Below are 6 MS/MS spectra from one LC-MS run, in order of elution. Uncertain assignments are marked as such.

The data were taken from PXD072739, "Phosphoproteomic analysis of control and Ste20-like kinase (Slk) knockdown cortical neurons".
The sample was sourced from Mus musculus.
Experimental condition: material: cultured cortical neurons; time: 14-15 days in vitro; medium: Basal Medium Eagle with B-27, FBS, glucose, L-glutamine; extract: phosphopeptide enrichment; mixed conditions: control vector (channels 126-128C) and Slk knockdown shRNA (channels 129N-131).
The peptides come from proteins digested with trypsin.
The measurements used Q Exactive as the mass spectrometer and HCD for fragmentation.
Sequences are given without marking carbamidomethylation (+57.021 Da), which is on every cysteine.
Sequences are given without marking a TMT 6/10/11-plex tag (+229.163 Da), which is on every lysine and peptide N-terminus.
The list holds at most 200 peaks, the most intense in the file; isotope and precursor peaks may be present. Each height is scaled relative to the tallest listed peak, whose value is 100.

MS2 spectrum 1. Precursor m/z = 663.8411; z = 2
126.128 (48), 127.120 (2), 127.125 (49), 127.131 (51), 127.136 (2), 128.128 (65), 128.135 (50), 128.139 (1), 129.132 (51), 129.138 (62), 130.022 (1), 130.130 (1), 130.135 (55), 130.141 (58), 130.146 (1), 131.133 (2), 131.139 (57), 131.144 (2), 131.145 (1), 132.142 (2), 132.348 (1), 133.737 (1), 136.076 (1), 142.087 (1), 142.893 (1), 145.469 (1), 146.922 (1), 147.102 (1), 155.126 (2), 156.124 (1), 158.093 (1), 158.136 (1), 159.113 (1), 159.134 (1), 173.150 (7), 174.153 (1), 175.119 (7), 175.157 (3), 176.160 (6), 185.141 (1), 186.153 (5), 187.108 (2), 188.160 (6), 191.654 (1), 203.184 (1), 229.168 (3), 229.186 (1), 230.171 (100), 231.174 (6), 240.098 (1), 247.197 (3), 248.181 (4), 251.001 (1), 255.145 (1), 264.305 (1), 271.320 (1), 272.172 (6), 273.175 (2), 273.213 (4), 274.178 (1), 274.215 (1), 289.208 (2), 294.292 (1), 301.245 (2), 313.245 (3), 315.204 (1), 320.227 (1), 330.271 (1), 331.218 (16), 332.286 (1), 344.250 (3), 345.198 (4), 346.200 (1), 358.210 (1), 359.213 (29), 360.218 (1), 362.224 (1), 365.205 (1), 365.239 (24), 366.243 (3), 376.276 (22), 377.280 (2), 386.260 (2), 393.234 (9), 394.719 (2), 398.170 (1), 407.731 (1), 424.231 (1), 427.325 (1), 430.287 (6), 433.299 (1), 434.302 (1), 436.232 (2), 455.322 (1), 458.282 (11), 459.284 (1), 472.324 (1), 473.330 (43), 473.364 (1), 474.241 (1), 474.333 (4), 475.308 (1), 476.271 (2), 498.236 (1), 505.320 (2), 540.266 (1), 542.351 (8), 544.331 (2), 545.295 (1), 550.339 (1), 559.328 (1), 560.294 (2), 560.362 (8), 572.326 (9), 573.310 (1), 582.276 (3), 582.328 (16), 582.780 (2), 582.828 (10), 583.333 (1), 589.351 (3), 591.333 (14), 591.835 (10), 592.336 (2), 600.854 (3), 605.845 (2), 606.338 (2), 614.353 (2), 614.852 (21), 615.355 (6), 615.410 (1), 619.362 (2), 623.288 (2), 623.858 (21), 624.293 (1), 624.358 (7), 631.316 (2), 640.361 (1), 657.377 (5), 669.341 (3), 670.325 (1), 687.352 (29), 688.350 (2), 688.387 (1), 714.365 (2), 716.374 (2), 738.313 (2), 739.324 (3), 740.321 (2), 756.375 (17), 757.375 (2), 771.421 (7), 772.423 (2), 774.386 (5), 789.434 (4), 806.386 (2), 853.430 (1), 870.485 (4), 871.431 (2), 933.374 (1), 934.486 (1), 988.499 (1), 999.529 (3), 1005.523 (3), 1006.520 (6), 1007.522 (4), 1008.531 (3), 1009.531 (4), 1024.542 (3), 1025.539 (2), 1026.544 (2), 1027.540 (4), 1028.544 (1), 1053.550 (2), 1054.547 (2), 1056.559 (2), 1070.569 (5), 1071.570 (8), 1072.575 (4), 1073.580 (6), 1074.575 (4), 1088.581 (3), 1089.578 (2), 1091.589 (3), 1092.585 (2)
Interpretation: EVNDS[+79.9663]PK (almost certain, 99%)
Matched intensity: 70%; Backbone bonds with an ion: 6 of 6; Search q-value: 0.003; Order not shown by the fragments: none
Fragment assignments:
126.13 → reporter ion
127.12 → reporter ion
127.13 → reporter ion
127.13 → reporter ion
127.14 → reporter ion
128.13 → reporter ion
128.14 → reporter ion
128.14 → reporter ion
129.13 → reporter ion
129.14 → reporter ion
130.13 → reporter ion
130.14 → reporter ion
130.14 → reporter ion
130.15 → reporter ion
131.13 → reporter ion
131.14 → reporter ion
131.14 → reporter ion
131.15 → reporter ion
132.14 → reporter ion 13C
230.17 → tag ion
231.17 → tag ion 13C
331.22 → a1
359.21 → b1
360.22 → b1 13C
376.28 → y1
377.28 → y1 13C
430.29 → a2
455.32 → y2-H2O
458.28 → b2
459.28 → b2 13C
473.33 → y2
474.33 → y2 13C
542.35 → y3-H3PO4
544.33 → a3
572.33 → b3
614.85 → p-H3PO4++
615.36 → p-H3PO4++ 13C
657.38 → y4-H3PO4
669.34 → b4-H2O
670.33 → b4-NH3
687.35 → b4
688.35 → b4 13C
756.38 → b5-H3PO4
757.38 → b5-H3PO4 13C
771.42 → y5-H3PO4
772.42 → y5-H3PO4 13C
853.43 → b6-H3PO4
870.49 → y6-H3PO4

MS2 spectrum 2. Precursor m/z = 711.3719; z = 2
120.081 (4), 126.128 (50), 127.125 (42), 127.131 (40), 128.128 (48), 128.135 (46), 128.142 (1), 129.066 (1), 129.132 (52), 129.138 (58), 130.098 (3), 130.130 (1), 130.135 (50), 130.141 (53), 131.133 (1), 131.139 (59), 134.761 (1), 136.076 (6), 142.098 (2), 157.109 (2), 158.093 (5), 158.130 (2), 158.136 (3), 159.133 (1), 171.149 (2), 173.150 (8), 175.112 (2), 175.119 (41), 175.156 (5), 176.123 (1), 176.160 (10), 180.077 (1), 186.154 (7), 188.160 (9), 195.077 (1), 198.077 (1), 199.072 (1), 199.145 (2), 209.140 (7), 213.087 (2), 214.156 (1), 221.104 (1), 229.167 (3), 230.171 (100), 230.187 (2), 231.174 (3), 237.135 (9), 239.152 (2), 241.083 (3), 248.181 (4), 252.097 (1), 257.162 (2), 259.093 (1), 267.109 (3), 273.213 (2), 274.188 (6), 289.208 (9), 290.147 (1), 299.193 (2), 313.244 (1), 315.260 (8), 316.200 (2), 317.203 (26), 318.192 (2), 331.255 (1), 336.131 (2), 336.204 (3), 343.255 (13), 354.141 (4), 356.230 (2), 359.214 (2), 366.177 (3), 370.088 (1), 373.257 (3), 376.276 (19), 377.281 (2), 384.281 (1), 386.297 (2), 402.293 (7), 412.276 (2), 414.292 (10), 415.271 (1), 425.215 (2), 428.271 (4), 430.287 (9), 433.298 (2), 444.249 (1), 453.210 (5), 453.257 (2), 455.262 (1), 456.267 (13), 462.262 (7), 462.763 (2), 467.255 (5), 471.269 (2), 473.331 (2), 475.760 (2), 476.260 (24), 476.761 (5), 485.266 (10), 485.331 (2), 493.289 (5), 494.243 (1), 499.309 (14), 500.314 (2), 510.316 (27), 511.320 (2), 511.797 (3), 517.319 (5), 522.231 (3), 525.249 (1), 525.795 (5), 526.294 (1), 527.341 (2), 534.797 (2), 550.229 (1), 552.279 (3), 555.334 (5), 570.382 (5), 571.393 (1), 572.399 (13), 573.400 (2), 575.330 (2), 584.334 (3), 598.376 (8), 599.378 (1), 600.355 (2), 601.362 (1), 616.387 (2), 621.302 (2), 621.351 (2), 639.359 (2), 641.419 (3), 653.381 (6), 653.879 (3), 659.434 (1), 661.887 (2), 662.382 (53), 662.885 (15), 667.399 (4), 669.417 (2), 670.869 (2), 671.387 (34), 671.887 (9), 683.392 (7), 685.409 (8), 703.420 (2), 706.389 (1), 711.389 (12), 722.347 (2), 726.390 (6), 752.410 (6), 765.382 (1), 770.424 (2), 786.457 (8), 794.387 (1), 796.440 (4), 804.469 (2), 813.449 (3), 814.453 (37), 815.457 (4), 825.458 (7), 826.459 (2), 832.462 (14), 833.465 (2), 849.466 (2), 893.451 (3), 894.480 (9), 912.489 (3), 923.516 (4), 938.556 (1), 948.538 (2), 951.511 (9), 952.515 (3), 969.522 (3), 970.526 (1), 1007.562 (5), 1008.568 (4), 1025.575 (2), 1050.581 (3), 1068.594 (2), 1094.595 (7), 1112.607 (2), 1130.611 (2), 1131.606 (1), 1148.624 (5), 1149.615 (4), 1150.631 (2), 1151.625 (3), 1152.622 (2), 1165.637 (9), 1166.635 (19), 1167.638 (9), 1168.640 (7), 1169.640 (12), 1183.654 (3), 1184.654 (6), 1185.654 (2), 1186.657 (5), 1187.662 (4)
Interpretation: SIS[+79.9663]VSEHVVR (highly likely, 85%); alternatively SISVS[+79.9663]EHVVR (less likely, 15%)
Matched intensity: 64%; Backbone bonds with an ion: 9 of 9; Order not shown by the fragments: none
Fragment assignments (best match):
126.13 → reporter ion
127.13 → reporter ion
127.13 → reporter ion
128.13 → reporter ion
128.14 → reporter ion
128.14 → reporter ion
129.13 → reporter ion
129.14 → reporter ion
130.13 → reporter ion
130.14 → reporter ion
130.14 → reporter ion
131.13 → reporter ion
131.14 → reporter ion
157.11 → y1-H2O
158.09 → y1-NH3
175.12 → y1
176.12 → y1 13C
230.17 → tag ion
231.17 → tag ion 13C
257.16 → y2-NH3
274.19 → y2
289.21 → a1
317.20 → b1
336.13 → internal-SEH-H2O
336.20 → internal-HVV
354.14 → internal-SEH
356.23 → y3-NH3
366.18 → internal-EHV
373.26 → y3
402.29 → a2
412.28 → b2-H2O
430.29 → b2
453.21 → internal-VSEH
476.26 → b7-H3PO4++
476.76 → b7-H3PO4++ 13C
493.29 → y4-NH3
499.31 → b3-H3PO4
500.31 → b3-H3PO4 13C
510.32 → y4
511.32 → y4 13C
525.25 → b7++
525.80 → b8-H3PO4++
526.29 → b8-H3PO4++ 13C
575.33 → b9-H3PO4++
598.38 → b4-H3PO4
599.38 → b4-H3PO4 13C
621.35 → y5-H2O
639.36 → y5
662.38 → p-H3PO4++
662.89 → p-H3PO4++ 13C
685.41 → b5-H3PO4
726.39 → y6
765.38 → b5-H2O
814.45 → b6-H3PO4
815.46 → b6-H3PO4 13C
825.46 → y7
826.46 → y7 13C
894.48 → y8-H3PO4
951.51 → b7-H3PO4
952.52 → b7-H3PO4 13C
1007.56 → y9-H3PO4
1008.57 → y9-H3PO4 13C
1050.58 → b8-H3PO4

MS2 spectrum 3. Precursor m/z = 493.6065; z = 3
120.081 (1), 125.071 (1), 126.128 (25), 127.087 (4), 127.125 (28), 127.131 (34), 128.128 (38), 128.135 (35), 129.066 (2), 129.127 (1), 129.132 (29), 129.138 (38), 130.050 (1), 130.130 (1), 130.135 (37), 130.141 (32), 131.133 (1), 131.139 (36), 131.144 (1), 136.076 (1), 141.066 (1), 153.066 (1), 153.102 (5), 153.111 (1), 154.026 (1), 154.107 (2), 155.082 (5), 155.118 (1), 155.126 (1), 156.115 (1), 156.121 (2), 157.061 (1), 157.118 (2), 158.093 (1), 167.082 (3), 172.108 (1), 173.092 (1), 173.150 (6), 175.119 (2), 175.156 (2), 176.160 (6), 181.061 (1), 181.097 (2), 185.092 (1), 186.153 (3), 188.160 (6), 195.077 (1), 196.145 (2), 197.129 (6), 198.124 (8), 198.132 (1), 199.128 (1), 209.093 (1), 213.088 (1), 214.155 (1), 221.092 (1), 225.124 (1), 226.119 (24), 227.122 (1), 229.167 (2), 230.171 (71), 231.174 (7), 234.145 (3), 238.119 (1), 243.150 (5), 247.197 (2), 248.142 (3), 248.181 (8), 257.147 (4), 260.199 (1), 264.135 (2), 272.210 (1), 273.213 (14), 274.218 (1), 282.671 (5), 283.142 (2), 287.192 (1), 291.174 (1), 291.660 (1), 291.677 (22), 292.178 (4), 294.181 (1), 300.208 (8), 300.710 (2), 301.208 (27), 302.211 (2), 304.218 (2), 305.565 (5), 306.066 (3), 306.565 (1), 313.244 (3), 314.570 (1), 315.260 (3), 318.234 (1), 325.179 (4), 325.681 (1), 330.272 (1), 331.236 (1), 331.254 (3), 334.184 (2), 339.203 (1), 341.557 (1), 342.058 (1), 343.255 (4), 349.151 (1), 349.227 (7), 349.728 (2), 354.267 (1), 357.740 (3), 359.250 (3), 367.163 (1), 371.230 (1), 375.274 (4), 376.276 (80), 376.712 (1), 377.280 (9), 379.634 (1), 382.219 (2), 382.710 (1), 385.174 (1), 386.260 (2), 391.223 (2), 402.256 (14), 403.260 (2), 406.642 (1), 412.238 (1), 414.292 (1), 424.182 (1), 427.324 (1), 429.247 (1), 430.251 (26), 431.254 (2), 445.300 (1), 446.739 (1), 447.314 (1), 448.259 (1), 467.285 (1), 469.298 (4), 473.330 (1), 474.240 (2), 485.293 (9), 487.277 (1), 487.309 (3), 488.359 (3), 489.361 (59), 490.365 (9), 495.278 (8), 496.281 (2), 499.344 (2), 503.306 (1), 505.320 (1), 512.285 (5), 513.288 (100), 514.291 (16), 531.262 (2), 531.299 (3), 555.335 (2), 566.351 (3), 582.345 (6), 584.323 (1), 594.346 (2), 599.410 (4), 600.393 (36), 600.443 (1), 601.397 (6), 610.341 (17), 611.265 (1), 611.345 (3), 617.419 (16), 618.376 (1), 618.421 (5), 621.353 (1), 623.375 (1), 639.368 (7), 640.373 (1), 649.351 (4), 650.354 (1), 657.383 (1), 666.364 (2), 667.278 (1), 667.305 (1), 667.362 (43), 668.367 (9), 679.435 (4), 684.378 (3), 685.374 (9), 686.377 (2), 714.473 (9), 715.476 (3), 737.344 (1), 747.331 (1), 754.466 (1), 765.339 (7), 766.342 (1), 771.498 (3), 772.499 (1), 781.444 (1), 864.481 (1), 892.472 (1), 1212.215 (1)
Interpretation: AET[+79.9663]PGPQIK (almost certain, 99%)
Matched intensity: 76%; Backbone bonds with an ion: 8 of 8; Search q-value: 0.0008; Order not shown by the fragments: none
Fragment assignments:
126.13 → reporter ion
127.09 → internal-PG-CO
127.13 → reporter ion
127.13 → reporter ion
128.13 → reporter ion
128.14 → reporter ion
129.13 → reporter ion
129.13 → reporter ion
129.14 → reporter ion
130.13 → reporter ion
130.14 → reporter ion
130.14 → reporter ion
131.13 → reporter ion
131.14 → reporter ion
131.14 → reporter ion
155.08 → internal-PG
198.12 → internal-PQ-CO
199.13 → internal-PQ-CO 13C
226.12 → internal-PQ
227.12 → internal-PQ 13C
230.17 → tag ion
231.17 → tag ion 13C
273.21 → a1
274.22 → a1 13C
283.14 → internal-GPQ
301.21 → b1
302.21 → b1 13C
339.20 → internal-PQI
349.23 → y4-NH3++
349.73 → y4-NH3++ 13C
357.74 → y4++
359.25 → y1-NH3
376.28 → y1
377.28 → y1 13C
402.26 → a2
403.26 → a2 13C
412.24 → b2-H2O
430.25 → b2
431.25 → b2 13C
489.36 → y2
490.37 → y2 13C
513.29 → b3-H3PO4
514.29 → b3-H3PO4 13C
599.41 → y3-H2O
600.39 → y3-NH3
601.40 → y3-NH3 13C
610.34 → b4-H3PO4
611.27 → b3
611.35 → b4-H3PO4 13C
617.42 → y3
618.42 → y3 13C
667.36 → b5-H3PO4
668.37 → b5-H3PO4 13C
714.47 → y4
715.48 → y4 13C
737.34 → a5
747.33 → b5-H2O
754.47 → y5-NH3
765.34 → b5
766.34 → b5 13C
771.50 → y5
772.50 → y5 13C
892.47 → b7-H3PO4

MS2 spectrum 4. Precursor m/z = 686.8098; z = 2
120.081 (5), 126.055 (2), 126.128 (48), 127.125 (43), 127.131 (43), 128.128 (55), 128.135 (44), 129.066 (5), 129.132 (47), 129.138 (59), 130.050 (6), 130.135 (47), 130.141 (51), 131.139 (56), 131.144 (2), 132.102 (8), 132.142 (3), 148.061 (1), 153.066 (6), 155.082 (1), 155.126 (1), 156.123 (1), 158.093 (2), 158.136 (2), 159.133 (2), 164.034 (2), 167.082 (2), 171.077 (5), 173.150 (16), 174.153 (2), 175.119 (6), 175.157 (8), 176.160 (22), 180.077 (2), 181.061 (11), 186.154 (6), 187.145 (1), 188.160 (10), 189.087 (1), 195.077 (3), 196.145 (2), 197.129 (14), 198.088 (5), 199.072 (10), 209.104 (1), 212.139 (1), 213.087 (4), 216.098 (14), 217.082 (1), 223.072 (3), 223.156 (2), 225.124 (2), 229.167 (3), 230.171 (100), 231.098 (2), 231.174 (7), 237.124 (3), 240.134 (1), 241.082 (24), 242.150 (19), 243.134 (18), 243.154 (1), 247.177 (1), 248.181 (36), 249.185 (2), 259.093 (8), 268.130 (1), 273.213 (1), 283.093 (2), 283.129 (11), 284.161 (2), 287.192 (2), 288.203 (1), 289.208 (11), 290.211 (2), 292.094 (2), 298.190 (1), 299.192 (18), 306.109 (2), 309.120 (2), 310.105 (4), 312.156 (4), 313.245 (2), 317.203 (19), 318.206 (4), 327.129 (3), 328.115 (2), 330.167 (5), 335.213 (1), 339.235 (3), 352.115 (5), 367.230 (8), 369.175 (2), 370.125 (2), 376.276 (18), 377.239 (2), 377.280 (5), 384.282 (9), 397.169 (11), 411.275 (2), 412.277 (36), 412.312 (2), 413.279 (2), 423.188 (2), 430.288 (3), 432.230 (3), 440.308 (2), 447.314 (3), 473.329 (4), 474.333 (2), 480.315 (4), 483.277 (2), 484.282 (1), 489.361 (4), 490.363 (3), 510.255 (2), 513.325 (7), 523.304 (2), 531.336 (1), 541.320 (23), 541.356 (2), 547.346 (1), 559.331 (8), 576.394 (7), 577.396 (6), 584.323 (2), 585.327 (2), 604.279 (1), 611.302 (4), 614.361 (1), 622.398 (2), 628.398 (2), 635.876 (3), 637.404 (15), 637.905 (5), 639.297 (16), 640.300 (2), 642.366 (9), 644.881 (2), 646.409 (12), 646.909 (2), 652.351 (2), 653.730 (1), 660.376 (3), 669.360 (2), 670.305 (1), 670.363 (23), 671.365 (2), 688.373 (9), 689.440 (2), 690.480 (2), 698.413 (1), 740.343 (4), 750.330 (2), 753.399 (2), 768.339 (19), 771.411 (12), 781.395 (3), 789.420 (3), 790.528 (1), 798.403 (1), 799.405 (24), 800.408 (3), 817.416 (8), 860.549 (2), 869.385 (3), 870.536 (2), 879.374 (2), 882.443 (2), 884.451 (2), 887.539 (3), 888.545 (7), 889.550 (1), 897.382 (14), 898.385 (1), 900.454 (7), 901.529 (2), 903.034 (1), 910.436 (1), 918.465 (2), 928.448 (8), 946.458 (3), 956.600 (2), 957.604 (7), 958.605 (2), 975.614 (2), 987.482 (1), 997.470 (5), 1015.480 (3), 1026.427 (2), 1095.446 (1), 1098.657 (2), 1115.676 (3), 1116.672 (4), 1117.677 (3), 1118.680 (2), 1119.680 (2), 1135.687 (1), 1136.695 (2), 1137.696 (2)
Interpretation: S[+79.9663]LEEEESQL (almost certain, 99%)
Matched intensity: 56%; Backbone bonds with an ion: 7 of 8; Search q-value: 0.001; Order not shown by the fragments: S7-Q8
Fragment assignments:
126.13 → reporter ion
127.13 → reporter ion
127.13 → reporter ion
128.13 → reporter ion
128.14 → reporter ion
129.13 → reporter ion
129.14 → reporter ion
130.14 → reporter ion
130.14 → reporter ion
131.14 → reporter ion
131.14 → reporter ion
132.10 → y1
132.14 → reporter ion 13C
230.17 → tag ion
231.17 → tag ion 13C
242.15 → y2-H2O
243.13 → y2-NH3
243.15 → y2-H2O 13C
330.17 → y3-NH3
369.18 → a1
397.17 → b1
412.28 → b2-H3PO4
413.28 → b2-H3PO4 13C
510.26 → b2
541.32 → b3-H3PO4
611.30 → a3
639.30 → b3
640.30 → b3 13C
670.36 → b4-H3PO4
671.37 → b4-H3PO4 13C
740.34 → a4
750.33 → b4-H2O
768.34 → b4
799.41 → b5-H3PO4
800.41 → b5-H3PO4 13C
869.39 → a5
879.37 → b5-H2O
897.38 → b5
898.39 → b5 13C
928.45 → b6-H3PO4
1015.48 → b7-H3PO4
1026.43 → b6
1095.45 → b7-H2O

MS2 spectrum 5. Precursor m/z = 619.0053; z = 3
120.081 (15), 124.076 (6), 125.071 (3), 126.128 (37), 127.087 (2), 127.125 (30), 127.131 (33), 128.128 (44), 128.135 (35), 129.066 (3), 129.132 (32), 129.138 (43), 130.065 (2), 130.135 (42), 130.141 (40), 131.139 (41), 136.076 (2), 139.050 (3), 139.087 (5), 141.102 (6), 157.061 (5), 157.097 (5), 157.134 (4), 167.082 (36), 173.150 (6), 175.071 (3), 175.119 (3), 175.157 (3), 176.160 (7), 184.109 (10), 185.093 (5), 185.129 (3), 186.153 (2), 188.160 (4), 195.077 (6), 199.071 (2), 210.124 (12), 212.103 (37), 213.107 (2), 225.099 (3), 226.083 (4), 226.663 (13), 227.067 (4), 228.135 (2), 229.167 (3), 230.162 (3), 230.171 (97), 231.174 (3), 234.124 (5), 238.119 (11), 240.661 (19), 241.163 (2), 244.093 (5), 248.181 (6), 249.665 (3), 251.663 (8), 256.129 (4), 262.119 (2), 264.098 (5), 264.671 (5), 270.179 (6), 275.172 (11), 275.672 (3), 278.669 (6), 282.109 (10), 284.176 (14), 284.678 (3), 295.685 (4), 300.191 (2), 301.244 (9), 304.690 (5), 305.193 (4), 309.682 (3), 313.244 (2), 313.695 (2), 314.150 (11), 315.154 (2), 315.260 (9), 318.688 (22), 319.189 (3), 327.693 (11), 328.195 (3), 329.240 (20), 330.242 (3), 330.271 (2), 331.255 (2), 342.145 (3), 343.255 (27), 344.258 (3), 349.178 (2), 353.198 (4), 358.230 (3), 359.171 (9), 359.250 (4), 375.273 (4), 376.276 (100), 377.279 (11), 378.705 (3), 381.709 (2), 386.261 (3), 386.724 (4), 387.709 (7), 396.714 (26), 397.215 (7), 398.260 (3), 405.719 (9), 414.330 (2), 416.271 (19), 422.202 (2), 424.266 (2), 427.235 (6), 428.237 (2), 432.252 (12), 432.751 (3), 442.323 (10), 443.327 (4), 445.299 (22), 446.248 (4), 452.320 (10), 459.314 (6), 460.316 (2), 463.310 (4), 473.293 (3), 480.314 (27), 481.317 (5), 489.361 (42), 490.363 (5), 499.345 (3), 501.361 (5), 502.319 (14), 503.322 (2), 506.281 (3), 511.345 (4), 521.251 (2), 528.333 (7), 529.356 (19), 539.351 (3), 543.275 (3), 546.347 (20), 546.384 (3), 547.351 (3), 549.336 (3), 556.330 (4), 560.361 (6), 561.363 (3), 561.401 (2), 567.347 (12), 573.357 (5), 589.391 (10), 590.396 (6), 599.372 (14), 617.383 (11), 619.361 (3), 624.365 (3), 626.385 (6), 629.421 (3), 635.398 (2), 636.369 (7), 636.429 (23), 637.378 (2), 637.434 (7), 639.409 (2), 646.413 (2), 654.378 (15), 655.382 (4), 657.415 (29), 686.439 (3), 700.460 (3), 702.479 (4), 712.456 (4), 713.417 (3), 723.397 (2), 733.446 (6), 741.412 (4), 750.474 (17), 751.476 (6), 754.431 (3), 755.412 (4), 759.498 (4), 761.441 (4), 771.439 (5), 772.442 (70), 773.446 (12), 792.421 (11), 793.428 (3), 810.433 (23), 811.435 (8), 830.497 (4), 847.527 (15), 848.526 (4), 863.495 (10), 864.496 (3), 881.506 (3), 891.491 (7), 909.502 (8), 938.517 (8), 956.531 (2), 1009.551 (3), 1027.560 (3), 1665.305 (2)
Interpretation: VSLQDPSALATS[+79.9663]K (about even, 55%); alternatively VSLQDPSALAT[+79.9663]SK (less likely, 35%)
Fragment assignments (best match):
126.13 → reporter ion
127.13 → reporter ion
127.13 → reporter ion
128.13 → reporter ion
128.14 → reporter ion
129.13 → reporter ion
129.14 → reporter ion
130.14 → reporter ion
130.14 → reporter ion
131.14 → reporter ion
230.17 → tag ion
231.17 → tag ion 13C
238.12 → internal-PSA-H2O
256.13 → internal-PSA
301.24 → a1
314.15 → y3-NH3++
329.24 → b1
330.24 → b1 13C
349.18 → y4-H2O++
359.25 → y1-NH3
376.28 → y1
377.28 → y1 13C
398.26 → b2-H2O
405.72 → y5-H2O++
416.27 → b2
445.30 → y2-H3PO4
501.36 → a3
511.35 → b3-H2O
529.36 → b3
543.28 → y2
546.35 → y3-H3PO4
547.35 → y3-H3PO4 13C
617.38 → y4-H3PO4
629.42 → a4
639.41 → b4-H2O
657.42 → b4
754.43 → b5-H2O
755.41 → b5-NH3
772.44 → b5
773.45 → b5 13C
810.43 → y5-H2O
811.44 → y5-H2O 13C
938.52 → b7-H2O
956.53 → b7
1009.55 → b8-H2O
1027.56 → b8
Looks chimeric with: LHSSS[+79.9663]SVPNFLK/3 at m/z 618.67, with b2 480.31, y2 489.36, b3 567.35, y3 636.43, b4 654.38, y4 750.47, y5 847.53

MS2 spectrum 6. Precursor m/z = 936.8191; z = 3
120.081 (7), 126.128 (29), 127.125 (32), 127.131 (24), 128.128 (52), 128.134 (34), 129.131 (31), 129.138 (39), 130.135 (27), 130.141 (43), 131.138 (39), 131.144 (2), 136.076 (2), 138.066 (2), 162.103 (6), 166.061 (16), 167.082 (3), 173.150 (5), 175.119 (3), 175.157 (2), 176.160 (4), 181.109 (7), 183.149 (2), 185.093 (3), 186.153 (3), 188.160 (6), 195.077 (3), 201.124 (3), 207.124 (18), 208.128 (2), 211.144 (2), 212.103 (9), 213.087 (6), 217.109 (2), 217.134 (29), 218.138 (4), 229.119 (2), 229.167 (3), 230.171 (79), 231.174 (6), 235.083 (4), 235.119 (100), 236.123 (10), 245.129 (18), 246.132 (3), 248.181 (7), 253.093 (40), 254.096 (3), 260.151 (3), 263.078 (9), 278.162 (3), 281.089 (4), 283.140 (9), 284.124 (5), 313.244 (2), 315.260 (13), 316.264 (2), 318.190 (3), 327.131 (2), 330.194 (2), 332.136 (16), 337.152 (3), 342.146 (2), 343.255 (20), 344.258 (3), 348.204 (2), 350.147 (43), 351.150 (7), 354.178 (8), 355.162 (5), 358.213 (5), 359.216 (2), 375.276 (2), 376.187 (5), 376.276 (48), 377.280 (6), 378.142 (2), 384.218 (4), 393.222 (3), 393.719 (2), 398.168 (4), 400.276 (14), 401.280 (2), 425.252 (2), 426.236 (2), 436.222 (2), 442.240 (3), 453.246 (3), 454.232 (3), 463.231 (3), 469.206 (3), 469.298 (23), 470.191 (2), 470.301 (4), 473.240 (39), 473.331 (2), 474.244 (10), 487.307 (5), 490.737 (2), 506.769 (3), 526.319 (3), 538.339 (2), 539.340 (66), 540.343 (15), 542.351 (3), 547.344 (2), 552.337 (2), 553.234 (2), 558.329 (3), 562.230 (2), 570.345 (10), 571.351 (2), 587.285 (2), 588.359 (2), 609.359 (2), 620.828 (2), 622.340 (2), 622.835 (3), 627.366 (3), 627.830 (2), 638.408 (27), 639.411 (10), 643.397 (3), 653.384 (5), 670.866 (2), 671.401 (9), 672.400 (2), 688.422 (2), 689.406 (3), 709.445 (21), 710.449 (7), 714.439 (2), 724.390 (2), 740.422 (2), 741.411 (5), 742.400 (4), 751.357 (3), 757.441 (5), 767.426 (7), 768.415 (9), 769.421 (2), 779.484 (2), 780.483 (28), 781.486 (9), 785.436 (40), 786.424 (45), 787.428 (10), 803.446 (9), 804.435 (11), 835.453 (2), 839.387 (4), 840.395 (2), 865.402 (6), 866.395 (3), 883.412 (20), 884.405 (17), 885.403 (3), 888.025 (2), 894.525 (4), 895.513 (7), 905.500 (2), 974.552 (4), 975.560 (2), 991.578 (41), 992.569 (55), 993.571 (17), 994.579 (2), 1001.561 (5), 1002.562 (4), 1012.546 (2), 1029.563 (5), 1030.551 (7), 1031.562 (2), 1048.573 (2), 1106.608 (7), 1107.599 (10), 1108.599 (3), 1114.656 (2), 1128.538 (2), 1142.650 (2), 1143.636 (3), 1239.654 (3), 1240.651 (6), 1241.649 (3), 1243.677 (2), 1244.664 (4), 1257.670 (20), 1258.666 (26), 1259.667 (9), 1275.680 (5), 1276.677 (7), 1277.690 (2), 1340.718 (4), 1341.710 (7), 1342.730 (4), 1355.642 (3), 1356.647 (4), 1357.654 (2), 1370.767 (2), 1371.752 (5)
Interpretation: IGST[+79.9663]TNPFLDIPHDPNAAVYK (about even, 60%); alternatively IGS[+79.9663]TTNPFLDIPHDPNAAVYK (less likely, 20%); alternatively IGSTT[+79.9663]NPFLDIPHDPNAAVYK (less likely, 15%)
Fragment assignments (best match):
120.08 → imm. F
126.13 → reporter ion
127.13 → reporter ion
127.13 → reporter ion
128.13 → reporter ion
128.13 → reporter ion
129.13 → reporter ion
129.14 → reporter ion
130.14 → reporter ion
130.14 → reporter ion
131.14 → reporter ion
131.14 → reporter ion
136.08 → imm. Y
230.17 → tag ion
231.17 → tag ion 13C
283.14 → internal-PNA
315.26 → a1
316.26 → a1 13C
327.13 → internal-DPN
343.26 → b1
344.26 → b1 13C
348.20 → internal-IPH
350.15 → internal-PHD
351.15 → internal-PHD 13C
354.18 → internal-PNAA
358.21 → internal-PFL
359.22 → internal-PFL 13C
376.19 → internal-FLD
376.28 → y1
377.28 → y1 13C
398.17 → internal-DPNA
400.28 → b2
401.28 → b2 13C
453.25 → internal-PNAAV
463.23 → internal-DIPH
469.30 → b3-H2O
470.30 → b3-H2O 13C
473.24 → internal-PFLD
474.24 → internal-PFLD 13C
487.31 → b3
539.34 → y2
540.34 → y2 13C
570.35 → b4-H3PO4
571.35 → b4-H3PO4 13C
622.34 → y9++
638.41 → y3
639.41 → y3 13C
670.87 → y10++
709.45 → y4
710.45 → y4 13C
751.36 → b5-H2O
780.48 → y5
781.49 → y5 13C
785.44 → b6-H3PO4
865.40 → b6-H2O
883.41 → b6
894.53 → y6
974.55 → y7-NH3
975.56 → y7-NH3 13C
991.58 → y7
1029.56 → b8-H3PO4
1106.61 → y8
1142.65 → b9-H3PO4
1257.67 → b10-H3PO4
1258.67 → b10-H3PO4 13C
1259.67 → b10-H3PO4 13C2
1340.72 → y10
1355.64 → b10
1356.65 → b10 13C
1357.65 → b10 13C2